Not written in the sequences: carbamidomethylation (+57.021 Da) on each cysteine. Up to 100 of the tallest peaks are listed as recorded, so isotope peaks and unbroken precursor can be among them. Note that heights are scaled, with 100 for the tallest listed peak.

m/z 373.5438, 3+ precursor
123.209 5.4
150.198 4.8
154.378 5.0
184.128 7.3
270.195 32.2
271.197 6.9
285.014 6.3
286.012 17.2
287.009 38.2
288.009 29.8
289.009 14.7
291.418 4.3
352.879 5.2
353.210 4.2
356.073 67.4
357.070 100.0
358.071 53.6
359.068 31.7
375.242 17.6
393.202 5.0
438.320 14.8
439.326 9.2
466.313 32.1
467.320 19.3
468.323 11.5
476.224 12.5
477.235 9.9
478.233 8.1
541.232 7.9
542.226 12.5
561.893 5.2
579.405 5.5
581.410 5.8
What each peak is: 270.195 is b2 +RI, 184.128 is b3++ +P, 466.313 is b4 +V, 579.405 is b5 +I, 438.320 is a4, 271.197 is b2 isotope, 439.326 is a4 isotope, 467.320 is b4 isotope, 468.323 is b4 2nd isotope
Putative peptide: RIPVIM[+15.9949]MSR (prob. 0.55) / RIPVIMM[+15.9949]SR (prob. 0.45)
Observed mass: 1117.610 Da

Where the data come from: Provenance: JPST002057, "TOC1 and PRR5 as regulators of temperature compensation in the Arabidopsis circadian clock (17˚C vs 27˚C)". Sample origin: Arabidopsis thaliana. Enzyme: trypsin. The instrument was Orbitrap Exploris 480, and the fragmentation method was HCD.